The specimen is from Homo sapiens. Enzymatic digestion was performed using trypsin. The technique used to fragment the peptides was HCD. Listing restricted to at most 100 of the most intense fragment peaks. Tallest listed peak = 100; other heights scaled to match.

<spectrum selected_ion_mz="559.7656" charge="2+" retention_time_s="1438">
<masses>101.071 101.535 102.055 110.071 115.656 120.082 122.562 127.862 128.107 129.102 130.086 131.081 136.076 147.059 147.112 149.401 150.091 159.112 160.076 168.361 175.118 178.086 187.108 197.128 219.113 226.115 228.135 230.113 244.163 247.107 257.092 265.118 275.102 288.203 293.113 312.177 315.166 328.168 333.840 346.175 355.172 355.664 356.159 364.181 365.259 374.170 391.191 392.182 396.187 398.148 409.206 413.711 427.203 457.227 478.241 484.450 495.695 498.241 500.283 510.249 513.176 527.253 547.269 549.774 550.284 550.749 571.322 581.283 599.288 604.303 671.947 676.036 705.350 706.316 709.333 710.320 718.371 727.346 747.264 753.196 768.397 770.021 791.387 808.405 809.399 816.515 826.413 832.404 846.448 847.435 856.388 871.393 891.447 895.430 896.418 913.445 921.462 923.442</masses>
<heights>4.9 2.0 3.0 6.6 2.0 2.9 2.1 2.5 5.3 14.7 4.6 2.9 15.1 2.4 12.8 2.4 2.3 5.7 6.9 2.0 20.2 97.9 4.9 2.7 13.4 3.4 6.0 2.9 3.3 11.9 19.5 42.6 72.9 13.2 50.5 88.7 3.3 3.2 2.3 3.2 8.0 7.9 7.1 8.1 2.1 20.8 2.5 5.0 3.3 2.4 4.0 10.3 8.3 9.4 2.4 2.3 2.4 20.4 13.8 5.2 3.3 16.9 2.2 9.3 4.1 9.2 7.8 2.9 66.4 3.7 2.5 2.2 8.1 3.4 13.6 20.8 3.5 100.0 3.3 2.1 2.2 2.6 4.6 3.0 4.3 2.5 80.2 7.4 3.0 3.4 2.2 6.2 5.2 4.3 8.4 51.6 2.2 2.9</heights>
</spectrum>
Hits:
- [Acetyl]-YSVQTADHR (very strong)
Precursor error: +1.3 ppm
Bond coverage: 8 of 8
Protein: Fascin (FSCN1, Q16658)
Position in protein: 186-194
Order not shown by the fragments: none
Peak labels: 175.118 y1; 312.177 y2; 427.203 y3; 498.241 y4; 599.288 y5; 727.346 y6; 364.181 y6++; 826.413 y7; 413.711 y7++; 913.445 y8; 457.227 y8++; 293.113 b2; 392.182 b3; 581.283 y5-H2O; 709.333 y6-H2O; 710.320 y6-NH3; 355.172 y6-H2O++; 355.664 y6-NH3++; 808.405 y7-H2O; 895.430 y8-H2O; 896.418 y8-NH3; 275.102 b2-H2O; 374.170 b3-H2O; 178.086 a1; 265.118 a2; 159.112 int(SV-CO); 187.108 int(SV); 228.135 int(VQ); 230.113 int(QT); 315.166 int(SVQ); 101.071 immonium Q; 110.071 immonium H; 136.076 immonium Y